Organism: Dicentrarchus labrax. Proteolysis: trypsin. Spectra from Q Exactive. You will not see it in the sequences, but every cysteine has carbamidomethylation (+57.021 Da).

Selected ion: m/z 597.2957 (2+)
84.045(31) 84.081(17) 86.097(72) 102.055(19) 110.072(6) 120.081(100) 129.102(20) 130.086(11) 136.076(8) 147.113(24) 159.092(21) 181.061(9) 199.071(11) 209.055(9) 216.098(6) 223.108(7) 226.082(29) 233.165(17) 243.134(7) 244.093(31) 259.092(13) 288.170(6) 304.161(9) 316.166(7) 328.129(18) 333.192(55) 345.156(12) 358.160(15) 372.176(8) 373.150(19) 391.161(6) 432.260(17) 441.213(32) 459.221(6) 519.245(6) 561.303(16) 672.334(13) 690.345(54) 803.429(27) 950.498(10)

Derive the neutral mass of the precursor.
By the relation M = (m/z − 1.00728) × 2, M is 1192.577 Da.

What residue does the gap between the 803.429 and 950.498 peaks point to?
Here the gap is 147.069, a match for phenylalanine (F) with its residue mass of 147.068.

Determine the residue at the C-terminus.
Lysine (K).

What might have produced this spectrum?
ENFIEEVWK
Reliability: almost certain

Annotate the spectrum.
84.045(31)[immonium E-H2O] 84.081(17)[immonium K-NH3] 86.097(72)[immonium L/I] 102.055(19)[a1+] 110.072(6)[n/a] 120.081(100)[immonium F] 129.102(20)[y1-H2O+] 130.086(11)[y1-NH3+] 136.076(8)[n/a] 147.113(24)[y1+] 159.092(21)[immonium W] 181.061(9)[n/a] 199.071(11)[n/a] 209.055(9)[n/a] 216.098(6)[a2+] 223.108(7)[n/a] 226.082(29)[b2-H2O+] 233.165(17)[n/a] 243.134(7)[internal IE] 244.093(31)[b2+] 259.092(13)[internal EE] 288.170(6)[n/a] 304.161(9)[n/a] 316.166(7)[y2-NH3+] 328.129(18)[n/a] 333.192(55)[y2+] 345.156(12)[n/a] 358.160(15)[internal EEV] 372.176(8)[internal IEE] 373.150(19)[b3-H2O+] 391.161(6)[b3+] 432.260(17)[y3+] 441.213(32)[n/a] 459.221(6)[n/a] 519.245(6)[internal FIEE] 561.303(16)[y4+] 672.334(13)[y5-H2O+] 690.345(54)[y5+] 803.429(27)[y6+] 950.498(10)[y7+]